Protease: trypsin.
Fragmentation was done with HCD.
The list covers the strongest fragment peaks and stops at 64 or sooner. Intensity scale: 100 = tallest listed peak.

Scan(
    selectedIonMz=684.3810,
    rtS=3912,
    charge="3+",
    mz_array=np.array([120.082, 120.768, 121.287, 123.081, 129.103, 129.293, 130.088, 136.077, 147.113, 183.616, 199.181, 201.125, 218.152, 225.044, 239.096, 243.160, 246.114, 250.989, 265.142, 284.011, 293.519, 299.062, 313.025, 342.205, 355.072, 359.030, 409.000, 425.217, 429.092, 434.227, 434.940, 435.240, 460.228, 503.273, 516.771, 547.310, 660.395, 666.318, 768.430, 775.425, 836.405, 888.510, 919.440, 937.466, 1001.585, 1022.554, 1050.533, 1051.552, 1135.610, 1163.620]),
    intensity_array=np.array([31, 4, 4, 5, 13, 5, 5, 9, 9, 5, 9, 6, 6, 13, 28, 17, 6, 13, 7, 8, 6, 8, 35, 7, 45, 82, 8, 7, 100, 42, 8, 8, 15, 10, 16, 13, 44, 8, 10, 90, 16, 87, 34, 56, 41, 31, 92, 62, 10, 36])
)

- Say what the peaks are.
  m/z 147.113: y1
m/z 218.152: y2
m/z 434.227: y4
m/z 547.310: y5
m/z 660.395: y6
m/z 775.425: y7
m/z 888.510: y8
m/z 1001.585: y9
m/z 836.405: b7
m/z 937.466: b8
m/z 1050.533: b9
m/z 1163.620: b10
m/z 129.103: y1-H2O
m/z 130.088: y1-NH3
m/z 201.125: y2-NH3
m/z 919.440: b8-H2O
m/z 460.228: b8-H2O++
m/z 516.771: b9-H2O++
m/z 342.205: int. IID
m/z 120.082: imm. F

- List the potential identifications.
  1. FNAREFATLIIDILSEAK	confident

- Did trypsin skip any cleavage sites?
  The sequence shows 1: after R4.

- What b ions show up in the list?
  b7, b8, b9 and b10.

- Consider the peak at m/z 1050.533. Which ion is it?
  The peak at m/z 1050.533 comes from b9, that is, the first 9 residues (FNAREFATL), charge 1+.